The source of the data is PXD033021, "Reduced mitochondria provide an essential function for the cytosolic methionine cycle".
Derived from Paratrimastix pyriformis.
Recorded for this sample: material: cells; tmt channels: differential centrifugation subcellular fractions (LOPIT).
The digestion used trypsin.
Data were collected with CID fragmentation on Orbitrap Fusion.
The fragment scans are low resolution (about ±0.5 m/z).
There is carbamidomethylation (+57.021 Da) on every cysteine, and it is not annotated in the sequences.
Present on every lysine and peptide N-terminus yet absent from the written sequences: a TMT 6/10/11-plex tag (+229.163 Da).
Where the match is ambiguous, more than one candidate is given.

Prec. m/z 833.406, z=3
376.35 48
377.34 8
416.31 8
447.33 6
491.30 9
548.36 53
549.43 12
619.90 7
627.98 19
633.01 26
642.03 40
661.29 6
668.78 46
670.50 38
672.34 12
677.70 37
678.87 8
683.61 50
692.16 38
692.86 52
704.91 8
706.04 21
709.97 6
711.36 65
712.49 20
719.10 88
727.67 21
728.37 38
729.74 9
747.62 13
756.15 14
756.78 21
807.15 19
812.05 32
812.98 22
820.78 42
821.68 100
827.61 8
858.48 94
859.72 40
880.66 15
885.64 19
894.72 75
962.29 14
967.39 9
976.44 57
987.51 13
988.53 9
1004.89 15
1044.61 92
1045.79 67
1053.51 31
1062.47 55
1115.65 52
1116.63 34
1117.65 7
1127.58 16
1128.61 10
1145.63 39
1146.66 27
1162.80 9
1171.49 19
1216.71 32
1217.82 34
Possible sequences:
#1 GEQQGEWTHTAGEFYGDK [confident]
Modifications: only the fixed ones
Formula: C105[13C]8H162N26[15N]2O36
Calculated monoisotopic mass: 2497.1916 Da
Intensity explained: 54%
Bonds covered: 11 of 17
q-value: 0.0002
Protein: Calnexin 1 (PAPYR_8154, A0ABQ8UFE8)
Residues: 81-98
Order not fixed by the main ion series: G1-E2, G5-T8, E13-F14
Fragment assignments:
376.35 48 y1
377.34 8 y1 13C
416.31 8 b2
447.33 6 unassigned
491.30 9 y2
548.36 53 y3
549.43 12 y3 13C
619.90 7 unassigned
627.98 19 unassigned
633.01 26 b9-H2O²⁺
642.03 40 b9²⁺
661.29 6 unassigned
668.78 46 unassigned
670.50 38 unassigned
672.34 12 b4
677.70 37 y10²⁺
678.87 8 unassigned
683.61 50 unassigned
692.16 38 unassigned
692.86 52 unassigned
704.91 8 unassigned
706.04 21 unassigned
709.97 6 unassigned
711.36 65 y4
712.49 20 y4 13C
719.10 88 unassigned
727.67 21 unassigned
728.37 38 unassigned
729.74 9 unassigned
747.62 13 b12-H2O²⁺
756.15 14 unassigned
756.78 21 b12²⁺
807.15 19 unassigned
812.05 32 unassigned
812.98 22 unassigned
820.78 42 y12²⁺ or b13²⁺
821.68 100 unassigned
827.61 8 precursor-H2O³⁺
858.48 94 y5 or b6
859.72 40 unassigned
880.66 15 unassigned
885.64 19 y13²⁺ or b14-H2O²⁺
894.72 75 b14²⁺
962.29 14 unassigned
967.39 9 unassigned
976.44 57 b15²⁺
987.51 13 y6
988.53 9 y6 13C
1004.89 15 b16²⁺
1044.61 92 y7
1045.79 67 y7 13C
1053.51 31 unassigned
1062.47 55 unassigned
1115.65 52 y8
1116.63 34 y8 13C
1117.65 7 unassigned
1127.58 16 b8-H2O
1128.61 10 unassigned
1145.63 39 b8
1146.66 27 b8 13C
1162.80 9 unassigned
1171.49 19 unassigned
1216.71 32 y9
1217.82 34 unassigned